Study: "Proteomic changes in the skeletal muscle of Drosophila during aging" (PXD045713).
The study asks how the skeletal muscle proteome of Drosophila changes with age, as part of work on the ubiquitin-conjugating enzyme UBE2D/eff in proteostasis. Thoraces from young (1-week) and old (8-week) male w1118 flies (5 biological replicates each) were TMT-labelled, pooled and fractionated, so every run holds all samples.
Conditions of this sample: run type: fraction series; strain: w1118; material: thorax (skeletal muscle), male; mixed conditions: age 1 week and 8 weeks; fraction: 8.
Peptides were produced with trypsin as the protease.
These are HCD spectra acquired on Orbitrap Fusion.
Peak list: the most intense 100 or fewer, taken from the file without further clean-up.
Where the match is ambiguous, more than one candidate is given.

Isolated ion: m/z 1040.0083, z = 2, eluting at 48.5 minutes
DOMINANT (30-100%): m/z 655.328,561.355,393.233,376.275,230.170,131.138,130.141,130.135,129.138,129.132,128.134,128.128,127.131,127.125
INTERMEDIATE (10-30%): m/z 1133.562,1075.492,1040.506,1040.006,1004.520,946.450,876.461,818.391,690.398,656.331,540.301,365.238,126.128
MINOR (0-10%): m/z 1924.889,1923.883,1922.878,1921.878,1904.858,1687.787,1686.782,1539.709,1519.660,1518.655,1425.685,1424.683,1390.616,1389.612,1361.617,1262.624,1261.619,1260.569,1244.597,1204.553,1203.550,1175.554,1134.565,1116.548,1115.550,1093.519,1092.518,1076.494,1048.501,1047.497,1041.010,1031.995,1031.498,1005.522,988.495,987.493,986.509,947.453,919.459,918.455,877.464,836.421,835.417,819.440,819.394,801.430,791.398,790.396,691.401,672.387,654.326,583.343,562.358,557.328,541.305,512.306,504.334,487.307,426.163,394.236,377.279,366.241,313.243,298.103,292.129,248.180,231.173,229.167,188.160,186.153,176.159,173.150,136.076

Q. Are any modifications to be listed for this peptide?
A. Yes, list a TMT 6/10/11-plex tag on the N-terminus and a TMT 6/10/11-plex tag on K13.

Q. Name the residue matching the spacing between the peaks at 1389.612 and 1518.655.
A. Delta = 129.043; match: glutamate (E) (residue mass 129.043).

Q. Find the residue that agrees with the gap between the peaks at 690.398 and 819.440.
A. Measured gap 129.042 versus residue mass 129.043: a match to glutamate (E).

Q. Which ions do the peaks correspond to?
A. cleaved tag 230.170 | b3 655.328 | tag reporter 127.131 | tag reporter 129.138 | tag reporter 130.141 | tag reporter 129.132 | tag reporter 131.138 | b1 393.233 | tag reporter 127.125 | tag reporter 128.128 | tag reporter 128.134 | tag reporter 130.135 | y3 561.355 | y1 376.275 | tag reporter 126.128 | y6 876.461 | a1 365.238 | b3 isotope 656.331 | b5 946.450 | precursor++ isotope 1040.506 | b4 818.391 | y4 690.398 | b6 1075.492 | precursor++ 1040.006 | b2 540.301 | y8 1133.562 | y7 1004.520 | a5 918.455 | b7 1203.550 | y10 1424.683 | b6 isotope 1076.494 | y7-NH3 987.493 | y2 504.334 | a2 512.306 | a4 790.396 | b5 isotope 947.453 | y6 isotope 877.464 | a6 1047.497 | y5 819.440 | b4 isotope 819.394 | b9 1389.612 | precursor-NH3++ 1031.498 | y10 isotope 1425.685 | cleaved tag isotope 231.173 | y3 isotope 562.358 | b7 isotope 1204.553 | imm. Y 136.076 | b9 isotope 1390.616 | y8 isotope 1134.565 | y4-H2O 672.387 | y7-H2O 986.509 | y9-NH3 1244.597 | b1 isotope 394.236 | b10 1518.655 | b8 1260.569 | y4 isotope 691.401 | y7 isotope 1005.522 | y9 1261.619 | y8-H2O 1115.550 | a5 isotope 919.459 | internal-FDY 426.163 | a9 1361.617 | b10 isotope 1519.660 | b2 isotope 541.305 | a7 1175.554 | y9 isotope 1262.624 | y11 1539.709 | y7-NH3 isotope 988.495 | y12 1686.782 | y2-NH3 487.307 | a1 isotope 366.241 | internal-YQ 292.129 | precursor-NH3++ isotope 1031.995 | y1 isotope 377.279 | a4 isotope 791.398 | a6 isotope 1048.501 | y12 isotope 1687.787 | precursor++ 2nd isotope 1041.010 | y8-H2O isotope 1116.548 | y5-H2O 801.430

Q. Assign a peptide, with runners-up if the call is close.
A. [+229.1629]-YFDYQEQGEEGQK[+229.1629] (prob. 0.99)

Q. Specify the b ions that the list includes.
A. b1, b2, b3, b4, b5, b6, b7, b8, b9 and b10.

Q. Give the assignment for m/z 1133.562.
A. m/z 1133.562 is assigned as y8, that is, the last 8 residues (EQGEEGQK), charge 1+.

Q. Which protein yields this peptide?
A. Actin-related protein 2/3 complex subunit 2 (Arpc2, Q9VIM5), residues 128 to 140.